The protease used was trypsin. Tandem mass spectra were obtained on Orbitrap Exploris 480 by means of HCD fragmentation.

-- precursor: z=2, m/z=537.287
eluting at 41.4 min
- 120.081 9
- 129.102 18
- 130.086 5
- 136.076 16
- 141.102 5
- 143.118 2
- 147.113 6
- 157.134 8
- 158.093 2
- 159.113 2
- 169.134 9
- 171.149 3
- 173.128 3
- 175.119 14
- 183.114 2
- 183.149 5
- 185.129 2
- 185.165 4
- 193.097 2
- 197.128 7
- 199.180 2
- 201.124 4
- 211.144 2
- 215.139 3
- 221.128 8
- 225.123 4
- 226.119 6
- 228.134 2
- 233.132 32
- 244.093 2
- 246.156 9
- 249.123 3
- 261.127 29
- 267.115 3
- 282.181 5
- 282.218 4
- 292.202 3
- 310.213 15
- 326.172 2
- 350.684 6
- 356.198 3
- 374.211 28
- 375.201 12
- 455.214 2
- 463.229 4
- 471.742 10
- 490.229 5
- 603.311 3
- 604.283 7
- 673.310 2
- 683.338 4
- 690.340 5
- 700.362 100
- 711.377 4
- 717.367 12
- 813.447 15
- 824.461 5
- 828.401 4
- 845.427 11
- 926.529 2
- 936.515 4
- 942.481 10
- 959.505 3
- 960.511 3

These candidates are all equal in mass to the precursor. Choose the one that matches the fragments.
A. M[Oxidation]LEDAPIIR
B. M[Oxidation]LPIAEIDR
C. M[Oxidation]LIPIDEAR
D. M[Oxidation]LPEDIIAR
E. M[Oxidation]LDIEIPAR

C, namely M[Oxidation]LIPIDEAR. Number of matched b and y ions: 4 for A, 5 for B, 11 for C, 5 for D and 5 for E.

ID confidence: very high
What each peak is: 158.093 is y1-NH3, 175.119 is y1, 183.149 is int IP-CO, 197.128 is b2-CH4SO, 211.144 is int IP, 233.132 is a2, 246.156 is y2, 261.127 is b2, 310.213 is b3-CH4SO, 326.172 is int PID, 350.684 is y6 2+, 356.198 is b3-H2O, 374.211 is b3, 375.201 is y3, 455.214 is int PIDE, 490.229 is y4, 603.311 is y5, 683.338 is y6-NH3, 700.362 is y6, 813.447 is y7, 926.529 is y8